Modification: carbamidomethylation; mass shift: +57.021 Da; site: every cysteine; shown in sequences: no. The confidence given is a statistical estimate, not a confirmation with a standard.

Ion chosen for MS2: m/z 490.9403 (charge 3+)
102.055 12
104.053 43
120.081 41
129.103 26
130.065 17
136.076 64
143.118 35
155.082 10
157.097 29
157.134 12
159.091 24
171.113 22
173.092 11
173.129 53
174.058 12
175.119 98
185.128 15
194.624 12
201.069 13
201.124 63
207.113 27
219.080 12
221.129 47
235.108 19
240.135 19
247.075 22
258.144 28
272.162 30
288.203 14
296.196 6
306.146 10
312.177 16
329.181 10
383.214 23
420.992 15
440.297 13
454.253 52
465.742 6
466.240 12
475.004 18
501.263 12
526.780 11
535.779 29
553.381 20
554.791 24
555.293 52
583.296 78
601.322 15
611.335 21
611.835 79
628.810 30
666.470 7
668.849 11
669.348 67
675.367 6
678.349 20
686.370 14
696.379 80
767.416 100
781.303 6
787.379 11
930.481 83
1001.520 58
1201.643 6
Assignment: IGVSLAYALEAAHR
ID confidence: 75%
Also possible: VGISLAYALEAAHR (15%)
Another sequence also explains some of the peaks.
Observed mass: 1469.799 Da
Peak labels, assuming the first:
* 767.416 = y7
* 175.119 = y1
* 930.481 = y8
* 696.379 = y6
* 583.296 = y5
* 136.076 = imm Y
* 201.124 = internal-SL
* 1001.520 = y9
* 173.129 = internal-SL-CO
* 454.253 = y4
* 143.118 = a2
* 272.162 = internal-SLA
* 157.097 = internal-GV
* 207.113 = internal-AY-CO
* 129.103 = internal-GV-CO
* 383.214 = y3
* 171.113 = b2
* 235.108 = internal-AY
* 312.177 = y2
* 185.128 = internal-LA
* 601.322 = y11^2+
* 102.055 = imm E
* 157.134 = internal-LA-CO
* 501.263 = y9^2+
* 306.146 = internal-AYA
* 1201.643 = y11
* 465.742 = y8^2+

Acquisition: Species: Frankia alni ACN14a. Recorded for this sample: strain: ACN14a. The digesting enzyme was trypsin. Instrument | Q Exactive.